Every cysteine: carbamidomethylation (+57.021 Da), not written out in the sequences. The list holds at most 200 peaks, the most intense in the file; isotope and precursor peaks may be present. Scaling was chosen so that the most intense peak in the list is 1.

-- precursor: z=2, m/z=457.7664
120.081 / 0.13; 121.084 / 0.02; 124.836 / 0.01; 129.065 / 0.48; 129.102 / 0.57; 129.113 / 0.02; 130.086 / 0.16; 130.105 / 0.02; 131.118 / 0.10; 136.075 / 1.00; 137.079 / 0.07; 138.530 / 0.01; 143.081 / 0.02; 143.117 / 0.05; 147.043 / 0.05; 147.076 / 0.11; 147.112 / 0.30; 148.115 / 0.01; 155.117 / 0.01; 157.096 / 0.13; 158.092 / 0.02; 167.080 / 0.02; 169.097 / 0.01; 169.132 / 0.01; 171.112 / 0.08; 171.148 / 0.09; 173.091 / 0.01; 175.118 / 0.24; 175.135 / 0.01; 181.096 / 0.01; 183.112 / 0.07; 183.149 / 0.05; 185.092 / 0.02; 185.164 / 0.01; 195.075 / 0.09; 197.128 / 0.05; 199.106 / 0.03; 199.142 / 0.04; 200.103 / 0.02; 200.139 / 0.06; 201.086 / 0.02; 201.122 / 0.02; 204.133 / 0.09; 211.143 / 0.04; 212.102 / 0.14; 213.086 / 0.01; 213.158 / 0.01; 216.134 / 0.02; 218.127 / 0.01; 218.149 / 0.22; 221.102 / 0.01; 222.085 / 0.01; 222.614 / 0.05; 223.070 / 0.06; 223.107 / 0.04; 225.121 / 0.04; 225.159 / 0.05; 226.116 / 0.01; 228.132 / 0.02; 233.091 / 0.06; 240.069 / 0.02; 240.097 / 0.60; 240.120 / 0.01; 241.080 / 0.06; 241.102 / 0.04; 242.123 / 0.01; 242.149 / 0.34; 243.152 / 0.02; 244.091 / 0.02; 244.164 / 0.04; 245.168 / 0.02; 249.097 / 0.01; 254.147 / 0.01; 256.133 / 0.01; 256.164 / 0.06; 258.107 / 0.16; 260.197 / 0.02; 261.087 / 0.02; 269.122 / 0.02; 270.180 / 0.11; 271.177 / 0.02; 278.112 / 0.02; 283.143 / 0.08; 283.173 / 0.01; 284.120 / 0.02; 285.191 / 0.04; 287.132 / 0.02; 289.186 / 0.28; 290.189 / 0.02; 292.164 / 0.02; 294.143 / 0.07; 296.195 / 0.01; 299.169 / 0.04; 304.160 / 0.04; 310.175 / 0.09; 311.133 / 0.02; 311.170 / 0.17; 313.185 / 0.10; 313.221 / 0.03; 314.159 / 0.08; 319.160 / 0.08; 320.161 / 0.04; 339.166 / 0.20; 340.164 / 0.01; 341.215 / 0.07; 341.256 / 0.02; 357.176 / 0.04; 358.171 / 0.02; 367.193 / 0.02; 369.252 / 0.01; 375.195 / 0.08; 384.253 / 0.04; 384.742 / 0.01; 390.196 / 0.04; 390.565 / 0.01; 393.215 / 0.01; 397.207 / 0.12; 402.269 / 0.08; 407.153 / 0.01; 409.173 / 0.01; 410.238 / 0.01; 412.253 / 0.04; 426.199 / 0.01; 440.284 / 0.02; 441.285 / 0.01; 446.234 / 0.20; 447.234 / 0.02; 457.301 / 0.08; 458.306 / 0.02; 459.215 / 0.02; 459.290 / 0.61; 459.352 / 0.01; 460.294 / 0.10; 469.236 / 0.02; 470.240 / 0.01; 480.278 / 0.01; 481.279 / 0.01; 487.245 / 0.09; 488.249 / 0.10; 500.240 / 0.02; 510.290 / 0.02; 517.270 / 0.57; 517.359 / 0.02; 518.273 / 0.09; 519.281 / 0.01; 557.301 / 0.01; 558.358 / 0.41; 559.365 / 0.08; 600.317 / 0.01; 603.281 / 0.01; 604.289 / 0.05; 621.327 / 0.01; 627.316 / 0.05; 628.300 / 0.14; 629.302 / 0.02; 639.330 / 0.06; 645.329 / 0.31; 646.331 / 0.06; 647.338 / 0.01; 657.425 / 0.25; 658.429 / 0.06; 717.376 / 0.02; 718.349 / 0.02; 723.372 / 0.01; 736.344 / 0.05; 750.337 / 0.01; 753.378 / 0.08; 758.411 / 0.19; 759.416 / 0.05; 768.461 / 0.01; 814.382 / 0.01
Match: EQVVGLAAK
P(correct): 0.99
Modified residues: none; Bond coverage: 6 of 8; Protein: Heat shock 70 kDa protein 14 (Hspa14, Q99M31); Species: Mus musculus; Neutral mass: 913.518 Da; Order taken from the database: E1-Q2, V4-G5
Peaks accounted for: y1-H2O+ (129.102), y1-NH3+ (130.086), y1-H2O+ iso1 (130.105), y1+ (147.112), y1+ iso1 (148.115), y2-H2O+ (200.139), y2-NH3+ (201.122), y2+ (218.149), b2-H2O+ (240.097), b2-NH3+ (241.080), b2-H2O+ iso1 (241.102), int. GLA (242.149), int. GLA iso1 (243.152), int. VVG (256.164), b2+ (258.107), y3-H2O+ (271.177), y3+ (289.186), y3+ iso1 (290.189), int. GLAA (313.185), b3-H2O+ (339.166), int. VGLA (341.215), b3+ (357.176), y4+ (402.269), y6+ (558.358), y6+ iso1 (559.365), y7+ (657.425), y7+ iso1 (658.429), y8-NH3+ (768.461)
Apparently also in the isolation window: GVLQAAAER, charge 2, m/z 457.75; its peaks: b2+ (157.096), y1+ (175.118), b3+ (270.180), y2+ (304.160), y3+ (375.195), y4+ (446.234), y5+ (517.270), y6+ (645.329), y7+ (758.411)

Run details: Species sampled: Mus musculus. Cleavage enzyme: trypsin. Precursors were fragmented using HCD; instrument: Q Exactive HF.